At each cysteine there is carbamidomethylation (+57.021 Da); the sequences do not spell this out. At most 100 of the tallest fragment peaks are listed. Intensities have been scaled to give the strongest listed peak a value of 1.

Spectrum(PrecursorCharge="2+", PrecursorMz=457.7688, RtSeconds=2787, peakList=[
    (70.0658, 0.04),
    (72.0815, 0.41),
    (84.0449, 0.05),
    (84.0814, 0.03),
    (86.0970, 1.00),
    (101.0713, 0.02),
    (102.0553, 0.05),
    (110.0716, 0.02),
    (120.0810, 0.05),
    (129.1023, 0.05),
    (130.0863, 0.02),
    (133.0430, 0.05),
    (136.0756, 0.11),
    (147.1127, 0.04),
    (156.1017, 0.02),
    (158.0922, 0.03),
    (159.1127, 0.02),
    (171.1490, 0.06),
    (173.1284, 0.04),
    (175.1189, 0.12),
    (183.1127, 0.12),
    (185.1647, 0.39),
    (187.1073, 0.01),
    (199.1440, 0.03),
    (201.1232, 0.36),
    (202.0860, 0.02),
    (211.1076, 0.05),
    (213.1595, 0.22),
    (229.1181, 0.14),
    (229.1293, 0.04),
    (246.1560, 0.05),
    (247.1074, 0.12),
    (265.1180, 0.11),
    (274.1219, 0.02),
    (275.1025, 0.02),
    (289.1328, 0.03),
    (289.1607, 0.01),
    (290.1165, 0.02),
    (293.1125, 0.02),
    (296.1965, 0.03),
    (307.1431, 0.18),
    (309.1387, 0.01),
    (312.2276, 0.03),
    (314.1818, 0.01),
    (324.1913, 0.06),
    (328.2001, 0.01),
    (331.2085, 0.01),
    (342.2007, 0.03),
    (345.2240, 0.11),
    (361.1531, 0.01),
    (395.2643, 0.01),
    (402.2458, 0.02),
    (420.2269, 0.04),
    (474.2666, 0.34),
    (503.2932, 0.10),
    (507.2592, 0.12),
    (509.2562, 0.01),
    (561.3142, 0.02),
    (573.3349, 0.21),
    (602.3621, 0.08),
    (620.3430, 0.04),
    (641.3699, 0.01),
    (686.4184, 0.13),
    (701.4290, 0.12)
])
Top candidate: EVLVEVAR, 99%
Formula: C40H71N11O13
Measured neutral mass: 913.523 Da
Order taken from the database: E1-V2
Assigned peaks:
immonium V	72.0815
immonium E-H2O	84.0449
immonium L/I	86.0970
a1	102.0553
y1-NH3	158.0922
y1	175.1189
internal VL-CO	185.1647
a2	201.1232
b2-H2O	211.1076
internal VL	213.1595
b2	229.1181
y2-NH3	229.1293
y2	246.1560
internal VLV	312.2276
b3-H2O	324.1913
y3-NH3	328.2001
b3	342.2007
y3	345.2240
y4	474.2666
y5	573.3349
y6	686.4184

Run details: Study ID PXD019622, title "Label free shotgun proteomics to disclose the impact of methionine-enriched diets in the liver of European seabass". The sample under study is from Dicentrarchus labrax. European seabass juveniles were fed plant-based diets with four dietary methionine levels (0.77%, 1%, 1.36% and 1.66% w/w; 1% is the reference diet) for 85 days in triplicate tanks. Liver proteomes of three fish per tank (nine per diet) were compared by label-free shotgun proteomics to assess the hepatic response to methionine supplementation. Liver protein extracted in urea/thiourea/CHAPS, 2-D cleanup, SP3 preparation, Trypsin/LysC digestion; nanoLC on 50 cm C18 EASY-Spray column coupled to Q Exactive, positive DDA top-10 HCD; TOP3 precursor-intensity label-free quantification. Sample details: material: liver; time: 85 days of feeding. Proteins were subjected to digestion with trypsin. The instrument in this experiment was Q Exactive.